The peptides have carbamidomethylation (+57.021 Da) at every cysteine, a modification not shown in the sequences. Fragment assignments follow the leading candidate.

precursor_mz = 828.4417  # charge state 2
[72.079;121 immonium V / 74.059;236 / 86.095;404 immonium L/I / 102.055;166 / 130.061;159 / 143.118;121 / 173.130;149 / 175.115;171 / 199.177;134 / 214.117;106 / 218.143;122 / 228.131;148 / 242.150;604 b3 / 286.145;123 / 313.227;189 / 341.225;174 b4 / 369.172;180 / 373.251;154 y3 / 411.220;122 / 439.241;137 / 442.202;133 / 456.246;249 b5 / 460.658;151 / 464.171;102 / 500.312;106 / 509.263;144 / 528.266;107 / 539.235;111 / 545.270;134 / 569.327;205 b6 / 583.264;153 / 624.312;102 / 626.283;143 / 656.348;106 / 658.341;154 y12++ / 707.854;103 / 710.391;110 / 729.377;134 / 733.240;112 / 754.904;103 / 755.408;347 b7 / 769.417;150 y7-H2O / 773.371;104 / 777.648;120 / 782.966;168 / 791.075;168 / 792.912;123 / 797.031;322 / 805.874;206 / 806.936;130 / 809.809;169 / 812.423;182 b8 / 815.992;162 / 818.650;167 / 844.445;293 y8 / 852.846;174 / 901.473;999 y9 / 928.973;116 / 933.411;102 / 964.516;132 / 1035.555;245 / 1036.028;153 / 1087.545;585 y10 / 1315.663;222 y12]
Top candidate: GALVDLWGGDADIVVR (confidence 90%)
PTMs: none
Error: +0.6 ppm
Bond coverage: 7 of 15
Species: Haloferax mediterranei
Observed mass: 1654.869 Da

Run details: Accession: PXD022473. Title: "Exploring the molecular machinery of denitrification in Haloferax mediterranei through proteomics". The biological source of the sample is Haloferax mediterranei ATCC 33500. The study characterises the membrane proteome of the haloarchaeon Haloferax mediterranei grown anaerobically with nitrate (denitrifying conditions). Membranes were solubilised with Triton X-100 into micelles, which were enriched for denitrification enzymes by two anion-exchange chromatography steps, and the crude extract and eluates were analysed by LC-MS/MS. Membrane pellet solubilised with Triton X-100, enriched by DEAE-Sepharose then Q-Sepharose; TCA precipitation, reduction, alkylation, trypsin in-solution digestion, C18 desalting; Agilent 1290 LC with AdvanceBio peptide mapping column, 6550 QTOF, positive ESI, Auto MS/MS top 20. Experimental condition: strain: R-4 (ATCC 33500); material: membrane fraction (detergent micelles); genotype: wild type; treatment: anaerobic with 50 mM nitrate (denitrifying); time: 6 days anaerobic incubation; medium: 20% salt water with 0.5% yeast extract; extract: Triton X-100 solubilised membrane proteins; method: reversed-phase peptide LC, positive ESI QTOF, Auto MS/MS. Enzyme used for proteolysis: trypsin. Fragmentation type: CID.